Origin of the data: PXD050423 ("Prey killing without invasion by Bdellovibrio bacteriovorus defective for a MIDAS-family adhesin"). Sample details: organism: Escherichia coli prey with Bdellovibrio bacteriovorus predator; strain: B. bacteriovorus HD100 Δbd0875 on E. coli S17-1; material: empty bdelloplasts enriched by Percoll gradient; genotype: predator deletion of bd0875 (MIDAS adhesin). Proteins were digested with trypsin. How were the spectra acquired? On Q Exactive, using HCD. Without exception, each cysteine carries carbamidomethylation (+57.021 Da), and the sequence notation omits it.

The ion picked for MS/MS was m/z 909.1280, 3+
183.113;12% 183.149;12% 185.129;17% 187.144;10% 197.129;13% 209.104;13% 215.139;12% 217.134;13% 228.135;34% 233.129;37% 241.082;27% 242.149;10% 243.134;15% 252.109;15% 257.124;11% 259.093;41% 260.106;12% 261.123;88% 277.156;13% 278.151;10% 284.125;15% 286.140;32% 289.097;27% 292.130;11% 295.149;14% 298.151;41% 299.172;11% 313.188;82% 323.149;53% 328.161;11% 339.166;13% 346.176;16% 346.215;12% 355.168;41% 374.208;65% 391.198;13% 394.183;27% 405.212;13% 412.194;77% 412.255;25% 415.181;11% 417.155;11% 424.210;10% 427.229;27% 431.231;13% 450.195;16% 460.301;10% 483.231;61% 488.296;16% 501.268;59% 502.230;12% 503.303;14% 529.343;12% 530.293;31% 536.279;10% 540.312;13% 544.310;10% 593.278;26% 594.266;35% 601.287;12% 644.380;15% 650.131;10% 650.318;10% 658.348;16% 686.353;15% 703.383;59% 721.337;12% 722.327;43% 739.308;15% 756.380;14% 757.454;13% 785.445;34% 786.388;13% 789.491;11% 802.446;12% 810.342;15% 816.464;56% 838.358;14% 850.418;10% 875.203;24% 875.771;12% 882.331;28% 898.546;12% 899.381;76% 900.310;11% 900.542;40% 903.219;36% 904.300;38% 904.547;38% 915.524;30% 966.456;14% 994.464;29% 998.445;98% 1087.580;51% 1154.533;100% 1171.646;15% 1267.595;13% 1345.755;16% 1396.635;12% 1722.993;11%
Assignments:
298.151	y3+ +HAA
355.168	y4+ +G
412.194	y5+ +G
483.231	y6+ +A
899.381	y9+ +CQQ
450.195	y9++
998.445	y10+ +V
1154.533	y12+ +GV
185.129	b2+ +IA
313.188	b3+ +Q
412.255	b4+ +V
540.312	b5+ +Q
703.383	b6+ +Y
816.464	b7+ +L
915.524	b8+ +V
1087.580	b10+ +DG
594.266	y7-NH3+
722.327	y8-NH3+
686.353	b6-NH3+
252.109	int(GGH)
257.124	int(QAG)
286.140	int(DGL)
299.172	int(AQV)
323.149	int(AGGH)
328.161	int(QQA)
391.198	int(VQY)
405.212	int(QYL)
415.181	int(DGLE)
417.155	int(CQQ)
427.229	int(AQVQ)
Plausible peptides:
1) IAQVQYLVDGLEEIGVVCQQAGGHAA (prob. 99%)
Molecular formula: C118H189N33O39S | Monoisotopic mass: 2724.3541 Da | Precursor mass error: +3.0 ppm | Share of listed intensity explained: 45% | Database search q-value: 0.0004 | Neutral mass: 2724.362 Da | Cleavage: one end was not made by the enzyme | Order not shown by the fragments: I1-A2, D9-G10, L11-I14, G15-V16, C18-Q20, H24-A26